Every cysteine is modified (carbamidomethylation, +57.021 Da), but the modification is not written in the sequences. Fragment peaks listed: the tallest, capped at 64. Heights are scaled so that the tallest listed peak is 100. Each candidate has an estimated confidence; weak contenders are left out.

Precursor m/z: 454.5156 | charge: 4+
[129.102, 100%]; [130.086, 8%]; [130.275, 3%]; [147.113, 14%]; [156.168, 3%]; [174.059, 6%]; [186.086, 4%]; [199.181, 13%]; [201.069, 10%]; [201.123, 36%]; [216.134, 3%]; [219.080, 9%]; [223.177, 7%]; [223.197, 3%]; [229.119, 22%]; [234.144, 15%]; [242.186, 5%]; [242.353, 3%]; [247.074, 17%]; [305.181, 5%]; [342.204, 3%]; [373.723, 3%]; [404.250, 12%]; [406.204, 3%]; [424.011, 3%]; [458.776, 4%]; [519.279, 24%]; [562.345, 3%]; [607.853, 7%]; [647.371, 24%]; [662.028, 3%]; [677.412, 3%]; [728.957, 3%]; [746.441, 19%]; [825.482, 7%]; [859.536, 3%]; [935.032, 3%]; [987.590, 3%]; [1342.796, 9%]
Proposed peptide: MDLLKINAGIVKDVASK
Confidence: 99%
Other contenders: -
Elemental formula: C80H143N21O24S | Monoisotopic mass: 1814.0336 Da | Precursor error: -0.1 ppm | Cleavages seen: 13 of 16 | From protein: Malate dehydrogenase (mdh, A0A060HG74) | Protein positions: 87-103 | Residues the ladder does not order: M1-D2, I6-N7
Ion assignments: 147.113 y1; 234.144 y2; 305.181 y3; 404.250 y4; 519.279 y5; 647.371 y6; 746.441 y7; 373.723 y7^2; 859.536 y8; 458.776 y9^2; 987.590 y10; 607.853 y12^2; 1342.796 y13; 247.074 b2; 129.102 y1-H2O; 130.086 y1-NH3; 216.134 y2-H2O; 219.080 a2; 186.086 int(NA); 201.123 int(DL-CO); 229.119 int(DL); 242.186 int(LK); 342.204 int(DLL)

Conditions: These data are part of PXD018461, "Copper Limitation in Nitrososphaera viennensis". The sample originates from Nitrososphaera viennensis EN76. Conditions of this sample: strain: EN76; material: cells; treatment: copper limitation (TETA chelator); time: 13 days; extract: TRIzol protein extract. Enzymatic digestion was performed using trypsin. What were the spectra measured on? Q Exactive Plus. Multiply charged fragments may be listed at their singly charged m/z, since the data were charge-deconvoluted.